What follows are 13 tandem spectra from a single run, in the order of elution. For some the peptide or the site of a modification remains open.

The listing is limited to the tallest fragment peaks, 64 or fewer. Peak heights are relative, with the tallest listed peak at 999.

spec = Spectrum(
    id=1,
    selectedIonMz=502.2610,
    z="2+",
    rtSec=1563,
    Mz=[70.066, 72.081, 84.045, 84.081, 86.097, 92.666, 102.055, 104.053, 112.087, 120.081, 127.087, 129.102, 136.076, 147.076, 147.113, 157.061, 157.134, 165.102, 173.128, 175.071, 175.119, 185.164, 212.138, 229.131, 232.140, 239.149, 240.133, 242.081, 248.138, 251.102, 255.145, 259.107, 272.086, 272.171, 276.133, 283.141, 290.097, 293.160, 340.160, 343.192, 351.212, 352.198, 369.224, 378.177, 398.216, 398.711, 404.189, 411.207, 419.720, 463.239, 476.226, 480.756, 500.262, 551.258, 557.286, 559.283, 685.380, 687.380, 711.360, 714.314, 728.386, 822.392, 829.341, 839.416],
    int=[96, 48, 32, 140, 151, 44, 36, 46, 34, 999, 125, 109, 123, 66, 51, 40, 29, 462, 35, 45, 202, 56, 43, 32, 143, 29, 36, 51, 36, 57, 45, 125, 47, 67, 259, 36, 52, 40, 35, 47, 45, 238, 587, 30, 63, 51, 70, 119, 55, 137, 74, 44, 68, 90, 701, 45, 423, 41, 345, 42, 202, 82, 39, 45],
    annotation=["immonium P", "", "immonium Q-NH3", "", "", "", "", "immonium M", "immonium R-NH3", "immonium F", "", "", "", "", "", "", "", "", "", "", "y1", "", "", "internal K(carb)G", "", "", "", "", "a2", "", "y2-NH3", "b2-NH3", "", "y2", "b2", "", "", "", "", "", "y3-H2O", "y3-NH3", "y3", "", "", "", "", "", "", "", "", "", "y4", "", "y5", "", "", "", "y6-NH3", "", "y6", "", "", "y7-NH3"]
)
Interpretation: FQK(carb)GMPPR (high, 90%)
Molecular formula: C44H70N14O11S; Bonds covered: 6 of 7; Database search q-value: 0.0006

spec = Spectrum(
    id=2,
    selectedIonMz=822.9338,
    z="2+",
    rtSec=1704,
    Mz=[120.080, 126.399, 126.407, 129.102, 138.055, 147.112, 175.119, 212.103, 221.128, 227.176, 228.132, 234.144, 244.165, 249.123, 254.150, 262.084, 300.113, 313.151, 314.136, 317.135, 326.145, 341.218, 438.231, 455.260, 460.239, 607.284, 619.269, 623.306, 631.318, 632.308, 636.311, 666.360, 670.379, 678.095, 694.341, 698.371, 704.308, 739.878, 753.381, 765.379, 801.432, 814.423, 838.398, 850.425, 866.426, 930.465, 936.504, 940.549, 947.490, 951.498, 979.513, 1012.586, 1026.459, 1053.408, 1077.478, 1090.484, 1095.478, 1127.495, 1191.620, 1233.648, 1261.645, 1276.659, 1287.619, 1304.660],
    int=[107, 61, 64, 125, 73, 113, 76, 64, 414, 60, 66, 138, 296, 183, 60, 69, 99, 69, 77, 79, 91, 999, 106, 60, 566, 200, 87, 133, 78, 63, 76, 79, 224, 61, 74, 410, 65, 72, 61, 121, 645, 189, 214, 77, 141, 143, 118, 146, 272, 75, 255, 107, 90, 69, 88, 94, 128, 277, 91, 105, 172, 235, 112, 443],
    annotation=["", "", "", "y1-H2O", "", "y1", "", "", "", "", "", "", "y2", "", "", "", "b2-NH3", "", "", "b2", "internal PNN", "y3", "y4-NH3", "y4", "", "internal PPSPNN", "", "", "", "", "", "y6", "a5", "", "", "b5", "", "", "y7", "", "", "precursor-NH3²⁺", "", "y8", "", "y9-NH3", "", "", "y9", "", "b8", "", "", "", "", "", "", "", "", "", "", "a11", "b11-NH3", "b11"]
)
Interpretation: C(cam)RPK(carb)LPPSPNNPPK (high, 90%)
Molecular formula: C71H117N23O20S; Bonds covered: 9 of 13; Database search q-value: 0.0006

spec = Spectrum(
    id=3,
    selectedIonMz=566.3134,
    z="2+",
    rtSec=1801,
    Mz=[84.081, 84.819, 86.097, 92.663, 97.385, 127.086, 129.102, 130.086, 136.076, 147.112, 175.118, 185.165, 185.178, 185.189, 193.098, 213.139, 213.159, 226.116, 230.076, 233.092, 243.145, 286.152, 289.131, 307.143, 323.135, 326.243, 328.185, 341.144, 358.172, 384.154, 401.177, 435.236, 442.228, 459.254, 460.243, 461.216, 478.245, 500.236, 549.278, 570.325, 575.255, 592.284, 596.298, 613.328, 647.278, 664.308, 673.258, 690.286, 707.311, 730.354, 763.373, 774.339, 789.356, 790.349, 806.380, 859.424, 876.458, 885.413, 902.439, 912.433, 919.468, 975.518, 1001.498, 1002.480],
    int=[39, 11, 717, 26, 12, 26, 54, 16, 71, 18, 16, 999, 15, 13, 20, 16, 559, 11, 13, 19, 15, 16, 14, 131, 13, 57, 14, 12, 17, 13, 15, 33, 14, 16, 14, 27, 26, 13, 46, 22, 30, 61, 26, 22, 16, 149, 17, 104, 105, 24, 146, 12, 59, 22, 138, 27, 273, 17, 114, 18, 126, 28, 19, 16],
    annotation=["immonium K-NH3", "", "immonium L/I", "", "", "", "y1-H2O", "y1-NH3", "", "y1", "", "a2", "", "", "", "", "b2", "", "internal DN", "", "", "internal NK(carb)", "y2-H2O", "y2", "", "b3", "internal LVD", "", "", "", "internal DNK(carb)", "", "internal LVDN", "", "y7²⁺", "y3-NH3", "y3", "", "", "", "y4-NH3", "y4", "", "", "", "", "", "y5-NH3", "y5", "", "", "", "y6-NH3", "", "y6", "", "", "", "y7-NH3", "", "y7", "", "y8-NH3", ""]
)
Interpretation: IVLVDNK(carb)C(cam)K (high, 90%)
Molecular formula: C48H86N14O15S; Bonds covered: 7 of 8; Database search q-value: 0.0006

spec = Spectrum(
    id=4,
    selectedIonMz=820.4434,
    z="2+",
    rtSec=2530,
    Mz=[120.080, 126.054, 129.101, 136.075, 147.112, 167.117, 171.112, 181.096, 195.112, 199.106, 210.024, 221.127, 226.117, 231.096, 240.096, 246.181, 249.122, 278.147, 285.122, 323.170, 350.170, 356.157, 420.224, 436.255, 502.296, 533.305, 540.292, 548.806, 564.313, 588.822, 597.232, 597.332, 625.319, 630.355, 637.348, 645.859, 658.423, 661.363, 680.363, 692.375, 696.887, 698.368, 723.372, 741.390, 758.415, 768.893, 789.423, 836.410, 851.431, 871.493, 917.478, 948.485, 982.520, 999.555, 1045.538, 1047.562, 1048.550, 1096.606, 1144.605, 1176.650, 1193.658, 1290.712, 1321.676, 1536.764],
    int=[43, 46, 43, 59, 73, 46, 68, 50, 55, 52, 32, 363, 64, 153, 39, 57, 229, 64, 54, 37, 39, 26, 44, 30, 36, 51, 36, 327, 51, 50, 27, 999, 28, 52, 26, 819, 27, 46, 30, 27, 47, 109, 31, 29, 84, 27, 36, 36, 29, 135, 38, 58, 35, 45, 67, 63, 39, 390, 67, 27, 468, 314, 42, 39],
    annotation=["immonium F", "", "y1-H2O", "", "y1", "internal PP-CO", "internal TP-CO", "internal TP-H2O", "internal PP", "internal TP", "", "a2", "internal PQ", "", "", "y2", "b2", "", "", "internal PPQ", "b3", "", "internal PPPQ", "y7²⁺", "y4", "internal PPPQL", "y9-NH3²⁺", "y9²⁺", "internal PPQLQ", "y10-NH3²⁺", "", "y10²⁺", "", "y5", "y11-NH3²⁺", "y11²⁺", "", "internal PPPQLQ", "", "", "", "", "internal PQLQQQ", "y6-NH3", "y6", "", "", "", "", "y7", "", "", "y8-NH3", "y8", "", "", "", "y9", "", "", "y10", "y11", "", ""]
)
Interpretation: TFTPPPQLQQQQVK (very high, 99%)
Molecular formula: C74H118N20O22; Bonds covered: 11 of 13; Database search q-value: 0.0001

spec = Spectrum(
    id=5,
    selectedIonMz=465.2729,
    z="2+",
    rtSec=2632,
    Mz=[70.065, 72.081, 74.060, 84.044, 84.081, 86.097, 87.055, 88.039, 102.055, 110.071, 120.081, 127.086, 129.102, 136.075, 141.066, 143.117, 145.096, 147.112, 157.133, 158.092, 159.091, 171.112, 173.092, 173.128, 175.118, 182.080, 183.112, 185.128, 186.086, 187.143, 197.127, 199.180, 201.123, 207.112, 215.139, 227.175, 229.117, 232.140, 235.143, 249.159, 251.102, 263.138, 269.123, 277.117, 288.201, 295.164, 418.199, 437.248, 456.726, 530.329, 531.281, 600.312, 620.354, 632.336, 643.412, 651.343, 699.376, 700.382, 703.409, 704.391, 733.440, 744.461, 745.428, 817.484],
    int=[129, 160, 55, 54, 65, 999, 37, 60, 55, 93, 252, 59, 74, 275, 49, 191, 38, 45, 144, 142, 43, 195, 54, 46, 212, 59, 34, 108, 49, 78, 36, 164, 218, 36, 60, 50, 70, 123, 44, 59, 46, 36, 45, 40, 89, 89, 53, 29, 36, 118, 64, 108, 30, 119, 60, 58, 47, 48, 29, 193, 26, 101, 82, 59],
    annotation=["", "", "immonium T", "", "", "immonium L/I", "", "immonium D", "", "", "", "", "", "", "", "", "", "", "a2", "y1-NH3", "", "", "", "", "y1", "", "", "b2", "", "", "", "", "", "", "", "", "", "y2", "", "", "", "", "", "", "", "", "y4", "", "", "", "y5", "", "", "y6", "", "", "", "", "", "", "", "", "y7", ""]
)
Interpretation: ALLTLADGR (high, 85%); something unlisted (very low, 15%)
Molecular formula: C40H72N12O13; Bonds covered: 6 of 8

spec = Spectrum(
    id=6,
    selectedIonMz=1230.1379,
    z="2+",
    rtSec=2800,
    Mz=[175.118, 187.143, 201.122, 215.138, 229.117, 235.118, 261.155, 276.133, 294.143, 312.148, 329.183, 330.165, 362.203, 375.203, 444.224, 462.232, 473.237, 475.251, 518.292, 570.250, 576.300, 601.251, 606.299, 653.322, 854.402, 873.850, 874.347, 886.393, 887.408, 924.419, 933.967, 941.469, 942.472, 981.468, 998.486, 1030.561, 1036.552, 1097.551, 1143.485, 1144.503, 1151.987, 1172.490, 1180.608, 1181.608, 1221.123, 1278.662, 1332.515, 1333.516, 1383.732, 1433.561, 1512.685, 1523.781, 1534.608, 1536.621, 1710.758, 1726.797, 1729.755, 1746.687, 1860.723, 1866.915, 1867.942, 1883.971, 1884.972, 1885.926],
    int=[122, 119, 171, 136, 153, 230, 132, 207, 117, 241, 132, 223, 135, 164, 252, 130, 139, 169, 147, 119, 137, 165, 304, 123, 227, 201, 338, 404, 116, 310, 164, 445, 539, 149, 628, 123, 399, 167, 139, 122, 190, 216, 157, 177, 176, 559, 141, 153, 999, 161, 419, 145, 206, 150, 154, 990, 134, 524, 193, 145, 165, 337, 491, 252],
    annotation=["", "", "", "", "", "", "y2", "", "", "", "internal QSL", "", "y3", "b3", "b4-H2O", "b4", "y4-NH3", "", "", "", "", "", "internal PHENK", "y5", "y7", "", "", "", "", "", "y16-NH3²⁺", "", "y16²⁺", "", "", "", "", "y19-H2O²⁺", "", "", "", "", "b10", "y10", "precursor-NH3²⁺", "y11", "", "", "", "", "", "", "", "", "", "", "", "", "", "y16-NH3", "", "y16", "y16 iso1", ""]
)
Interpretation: VFQSLPHENKPLTLSNYQTNK at M+1 (high, 90%)
Molecular formula: C110H172N30O34; Bonds covered: 9 of 20

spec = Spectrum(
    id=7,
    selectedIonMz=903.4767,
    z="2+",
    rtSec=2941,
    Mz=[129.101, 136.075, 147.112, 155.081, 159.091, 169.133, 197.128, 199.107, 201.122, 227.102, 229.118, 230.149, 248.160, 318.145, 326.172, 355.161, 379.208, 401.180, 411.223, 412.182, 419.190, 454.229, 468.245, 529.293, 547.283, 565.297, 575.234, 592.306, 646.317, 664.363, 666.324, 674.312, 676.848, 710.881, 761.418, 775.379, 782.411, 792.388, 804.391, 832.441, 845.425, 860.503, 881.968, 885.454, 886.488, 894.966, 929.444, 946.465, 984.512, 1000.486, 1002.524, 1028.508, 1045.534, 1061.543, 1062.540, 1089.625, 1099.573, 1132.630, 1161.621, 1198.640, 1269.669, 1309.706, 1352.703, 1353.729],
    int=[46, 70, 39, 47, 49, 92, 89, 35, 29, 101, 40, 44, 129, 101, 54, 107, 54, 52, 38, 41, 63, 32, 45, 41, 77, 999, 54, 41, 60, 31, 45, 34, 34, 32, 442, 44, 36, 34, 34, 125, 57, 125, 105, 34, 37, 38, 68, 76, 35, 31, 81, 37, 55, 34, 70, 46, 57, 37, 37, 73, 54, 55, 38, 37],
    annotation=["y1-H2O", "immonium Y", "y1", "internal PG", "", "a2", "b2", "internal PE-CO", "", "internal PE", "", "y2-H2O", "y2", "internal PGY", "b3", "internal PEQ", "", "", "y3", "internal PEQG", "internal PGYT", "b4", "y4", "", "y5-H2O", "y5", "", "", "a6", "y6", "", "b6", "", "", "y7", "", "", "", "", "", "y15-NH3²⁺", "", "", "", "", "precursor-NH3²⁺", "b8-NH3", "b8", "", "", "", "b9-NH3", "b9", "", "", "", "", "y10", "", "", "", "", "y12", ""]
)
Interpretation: VPEQGYTK(carb)VPVPGYTK (high, 85%); something unlisted (very low, 15%)
Molecular formula: C83H128N20O25; Bonds covered: 12 of 15; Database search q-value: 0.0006

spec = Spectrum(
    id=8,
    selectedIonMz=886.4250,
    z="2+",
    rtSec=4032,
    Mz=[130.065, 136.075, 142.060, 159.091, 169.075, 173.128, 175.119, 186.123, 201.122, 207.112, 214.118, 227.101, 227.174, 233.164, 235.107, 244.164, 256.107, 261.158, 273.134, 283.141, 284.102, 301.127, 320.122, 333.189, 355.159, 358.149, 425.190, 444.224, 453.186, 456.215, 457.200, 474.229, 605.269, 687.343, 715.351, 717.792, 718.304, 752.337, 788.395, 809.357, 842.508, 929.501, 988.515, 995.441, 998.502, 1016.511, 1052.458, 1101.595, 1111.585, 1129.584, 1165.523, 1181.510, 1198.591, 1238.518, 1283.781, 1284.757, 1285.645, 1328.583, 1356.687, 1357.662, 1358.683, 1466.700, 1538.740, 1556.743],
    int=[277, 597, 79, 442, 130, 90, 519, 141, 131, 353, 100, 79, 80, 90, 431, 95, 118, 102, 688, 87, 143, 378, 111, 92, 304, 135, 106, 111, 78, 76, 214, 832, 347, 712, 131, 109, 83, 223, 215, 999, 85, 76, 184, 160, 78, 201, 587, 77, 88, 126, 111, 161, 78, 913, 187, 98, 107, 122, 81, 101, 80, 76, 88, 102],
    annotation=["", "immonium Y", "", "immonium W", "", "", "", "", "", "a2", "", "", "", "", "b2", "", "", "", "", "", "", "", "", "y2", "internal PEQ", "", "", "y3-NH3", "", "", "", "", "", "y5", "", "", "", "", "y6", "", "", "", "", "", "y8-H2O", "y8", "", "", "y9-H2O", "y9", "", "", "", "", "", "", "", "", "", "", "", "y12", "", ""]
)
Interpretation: YAASSYLS(fo)LTPEQWK (moderate, 80%); something unlisted (very low, 20%)

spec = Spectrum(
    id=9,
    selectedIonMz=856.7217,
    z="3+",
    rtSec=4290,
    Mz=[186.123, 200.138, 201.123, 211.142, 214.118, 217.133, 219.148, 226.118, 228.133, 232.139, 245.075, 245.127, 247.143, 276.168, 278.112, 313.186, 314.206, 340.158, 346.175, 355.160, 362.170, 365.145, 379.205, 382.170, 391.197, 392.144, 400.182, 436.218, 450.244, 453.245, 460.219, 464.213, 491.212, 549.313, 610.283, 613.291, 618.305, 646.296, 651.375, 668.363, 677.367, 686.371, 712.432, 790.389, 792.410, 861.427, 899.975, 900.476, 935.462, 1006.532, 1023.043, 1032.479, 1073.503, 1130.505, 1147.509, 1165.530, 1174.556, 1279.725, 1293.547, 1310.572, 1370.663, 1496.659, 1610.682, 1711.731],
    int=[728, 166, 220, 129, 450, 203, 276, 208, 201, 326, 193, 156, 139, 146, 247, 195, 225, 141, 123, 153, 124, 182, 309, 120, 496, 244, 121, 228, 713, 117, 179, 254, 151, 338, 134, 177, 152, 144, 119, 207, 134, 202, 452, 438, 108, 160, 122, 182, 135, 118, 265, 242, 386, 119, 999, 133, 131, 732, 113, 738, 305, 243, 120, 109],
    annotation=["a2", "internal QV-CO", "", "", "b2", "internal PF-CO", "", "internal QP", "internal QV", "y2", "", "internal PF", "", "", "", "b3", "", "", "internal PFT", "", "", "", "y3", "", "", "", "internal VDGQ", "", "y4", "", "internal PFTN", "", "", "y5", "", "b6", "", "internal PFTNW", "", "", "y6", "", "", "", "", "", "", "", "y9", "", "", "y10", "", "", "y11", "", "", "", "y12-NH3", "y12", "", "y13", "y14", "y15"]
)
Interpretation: NVVDGQPFTNWYDN(-nh3)GSNQVAFGR (low, 60%); NVVDGQPFTNWYDNGSN(-nh3)QVAFGR (very low, 10%); something unlisted (very low, 30%)
These differ only in where the modification sits.

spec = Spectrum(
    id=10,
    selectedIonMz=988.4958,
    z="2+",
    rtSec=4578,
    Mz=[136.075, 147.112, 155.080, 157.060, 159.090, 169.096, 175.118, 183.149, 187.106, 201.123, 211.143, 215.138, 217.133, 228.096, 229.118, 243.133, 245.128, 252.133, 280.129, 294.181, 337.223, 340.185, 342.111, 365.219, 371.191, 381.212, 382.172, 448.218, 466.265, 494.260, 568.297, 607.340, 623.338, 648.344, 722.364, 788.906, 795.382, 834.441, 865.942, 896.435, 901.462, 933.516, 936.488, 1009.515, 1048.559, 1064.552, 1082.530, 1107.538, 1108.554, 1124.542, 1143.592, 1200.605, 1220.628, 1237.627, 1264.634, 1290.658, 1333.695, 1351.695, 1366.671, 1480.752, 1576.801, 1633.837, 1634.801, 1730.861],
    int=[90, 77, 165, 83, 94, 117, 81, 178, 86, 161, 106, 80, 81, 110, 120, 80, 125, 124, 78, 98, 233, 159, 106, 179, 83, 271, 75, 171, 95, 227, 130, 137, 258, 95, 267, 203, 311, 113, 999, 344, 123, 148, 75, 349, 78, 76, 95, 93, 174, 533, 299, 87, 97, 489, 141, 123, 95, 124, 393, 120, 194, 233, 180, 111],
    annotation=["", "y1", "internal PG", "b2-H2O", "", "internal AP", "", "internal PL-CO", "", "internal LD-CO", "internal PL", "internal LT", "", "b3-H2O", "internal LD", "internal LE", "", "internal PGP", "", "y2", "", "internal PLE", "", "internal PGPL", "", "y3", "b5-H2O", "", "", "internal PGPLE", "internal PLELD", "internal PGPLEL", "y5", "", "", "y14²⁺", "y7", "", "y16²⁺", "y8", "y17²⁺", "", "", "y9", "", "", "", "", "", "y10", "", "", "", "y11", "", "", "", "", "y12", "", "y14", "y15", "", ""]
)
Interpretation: SSAPGPLELDLTGDLESFK (very high, 99%)
Molecular formula: C87H138N20O32; Bonds covered: 14 of 18; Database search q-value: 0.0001

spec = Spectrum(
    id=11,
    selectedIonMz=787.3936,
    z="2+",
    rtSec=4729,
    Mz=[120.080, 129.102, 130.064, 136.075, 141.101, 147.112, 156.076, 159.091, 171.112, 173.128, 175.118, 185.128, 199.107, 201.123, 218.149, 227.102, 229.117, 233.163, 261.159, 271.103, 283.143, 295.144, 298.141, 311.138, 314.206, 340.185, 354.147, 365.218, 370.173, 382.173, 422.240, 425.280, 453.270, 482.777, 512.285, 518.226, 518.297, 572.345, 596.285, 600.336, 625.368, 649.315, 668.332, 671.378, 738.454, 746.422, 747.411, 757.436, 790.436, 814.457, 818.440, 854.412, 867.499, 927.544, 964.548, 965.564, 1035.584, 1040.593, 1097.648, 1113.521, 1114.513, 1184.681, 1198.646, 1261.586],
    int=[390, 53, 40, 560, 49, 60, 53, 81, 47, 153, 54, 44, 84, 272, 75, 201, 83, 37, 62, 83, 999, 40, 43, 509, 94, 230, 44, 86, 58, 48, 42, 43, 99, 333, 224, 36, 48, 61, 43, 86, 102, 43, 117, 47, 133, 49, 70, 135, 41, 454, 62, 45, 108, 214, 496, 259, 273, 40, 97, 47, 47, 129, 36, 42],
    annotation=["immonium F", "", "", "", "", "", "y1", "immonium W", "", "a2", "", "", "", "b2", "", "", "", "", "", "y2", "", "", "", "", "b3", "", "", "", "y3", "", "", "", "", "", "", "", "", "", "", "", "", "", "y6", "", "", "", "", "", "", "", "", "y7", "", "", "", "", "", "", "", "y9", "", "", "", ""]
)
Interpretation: SLLFMQWGQIVDH (high, 85%); something unlisted (very low, 15%)
Molecular formula: C73H108N18O19S; Bonds covered: 8 of 12; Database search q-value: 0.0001

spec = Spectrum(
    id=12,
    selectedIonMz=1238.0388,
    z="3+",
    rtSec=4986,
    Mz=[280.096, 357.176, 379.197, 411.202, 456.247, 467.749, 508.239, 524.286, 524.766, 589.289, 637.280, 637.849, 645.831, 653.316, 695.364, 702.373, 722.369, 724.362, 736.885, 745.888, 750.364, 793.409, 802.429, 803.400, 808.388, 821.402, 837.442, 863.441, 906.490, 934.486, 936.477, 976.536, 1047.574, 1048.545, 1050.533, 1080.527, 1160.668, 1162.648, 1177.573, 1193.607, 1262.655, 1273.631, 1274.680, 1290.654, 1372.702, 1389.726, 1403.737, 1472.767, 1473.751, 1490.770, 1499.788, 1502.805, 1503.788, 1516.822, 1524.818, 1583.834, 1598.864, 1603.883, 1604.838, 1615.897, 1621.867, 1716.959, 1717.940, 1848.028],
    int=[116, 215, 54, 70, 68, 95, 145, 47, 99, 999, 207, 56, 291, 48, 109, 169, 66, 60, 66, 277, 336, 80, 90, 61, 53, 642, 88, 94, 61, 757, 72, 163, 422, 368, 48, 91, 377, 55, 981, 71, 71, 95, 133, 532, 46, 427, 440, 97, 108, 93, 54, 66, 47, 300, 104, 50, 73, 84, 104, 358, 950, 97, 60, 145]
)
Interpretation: unassigned

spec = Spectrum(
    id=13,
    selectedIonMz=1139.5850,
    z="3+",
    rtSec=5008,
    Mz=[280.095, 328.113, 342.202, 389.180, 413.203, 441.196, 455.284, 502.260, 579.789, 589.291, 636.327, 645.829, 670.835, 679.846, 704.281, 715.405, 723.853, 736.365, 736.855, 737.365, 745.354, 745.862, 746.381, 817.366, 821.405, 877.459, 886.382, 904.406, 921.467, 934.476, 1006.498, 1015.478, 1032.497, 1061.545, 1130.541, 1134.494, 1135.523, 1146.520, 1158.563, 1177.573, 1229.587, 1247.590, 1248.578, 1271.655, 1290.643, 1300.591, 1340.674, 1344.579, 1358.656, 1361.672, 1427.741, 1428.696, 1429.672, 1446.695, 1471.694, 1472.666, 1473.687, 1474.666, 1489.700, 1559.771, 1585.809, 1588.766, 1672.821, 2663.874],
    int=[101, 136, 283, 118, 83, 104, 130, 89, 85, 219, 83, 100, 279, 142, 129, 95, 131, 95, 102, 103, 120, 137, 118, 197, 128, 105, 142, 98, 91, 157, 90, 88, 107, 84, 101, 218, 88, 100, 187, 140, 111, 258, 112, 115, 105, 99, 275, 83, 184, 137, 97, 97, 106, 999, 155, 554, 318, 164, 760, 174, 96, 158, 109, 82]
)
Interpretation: no reliable match

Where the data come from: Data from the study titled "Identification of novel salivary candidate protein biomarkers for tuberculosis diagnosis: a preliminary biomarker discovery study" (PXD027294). Sample source (organism): Homo sapiens. Conditions of this sample: material: saliva. Enzyme: trypsin. Spectra from Q Exactive, fragmentation method HCD.